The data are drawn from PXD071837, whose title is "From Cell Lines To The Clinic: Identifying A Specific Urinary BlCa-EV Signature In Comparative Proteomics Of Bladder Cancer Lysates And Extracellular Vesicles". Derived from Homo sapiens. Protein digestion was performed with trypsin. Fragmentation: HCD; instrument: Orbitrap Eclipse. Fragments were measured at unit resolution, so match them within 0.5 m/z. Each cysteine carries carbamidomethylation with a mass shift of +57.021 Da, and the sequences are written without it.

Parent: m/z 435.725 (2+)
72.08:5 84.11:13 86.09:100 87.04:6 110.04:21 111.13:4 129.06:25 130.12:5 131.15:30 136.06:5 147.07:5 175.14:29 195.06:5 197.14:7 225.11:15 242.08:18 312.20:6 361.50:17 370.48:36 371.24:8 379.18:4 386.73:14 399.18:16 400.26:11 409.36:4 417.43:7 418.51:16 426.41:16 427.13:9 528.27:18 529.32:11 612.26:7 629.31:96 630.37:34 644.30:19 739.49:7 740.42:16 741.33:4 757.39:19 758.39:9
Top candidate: IQTESHR
P(correct): 99%
Modifications: none
Chemical formula: C35H59N13O13
Theoretical neutral mass: 869.4355 Da
Share of listed intensity explained: 51%
Bonds covered: 6 of 6
Protein: LEM domain-containing protein 2 (LEMD2, Q8NC56)
Protein positions: 475-481
Precursor neutral mass: 869.435 Da
Order taken from the database: none
Assigned peaks:
| m/z | ion |
|---|---|
| 175.14 | y1 |
| 312.20 | y2 |
| 399.18 | y3 |
| 528.27 | y4 |
| 629.31 | y5 |
| 757.39 | y6 |
| 379.18 | y6^2 |
| 242.08 | b2 |
| 612.26 | y5-NH3 |
| 739.49 | y6-H2O |
| 740.42 | y6-NH3 |
| 370.48 | y6-H2O^2 |
| 225.11 | b2-NH3 |
| 110.04 | immonium H |
| 630.37 | y5 iso1 |
| 741.33 | y6-NH3 iso1 |
| 758.39 | y6 iso1 |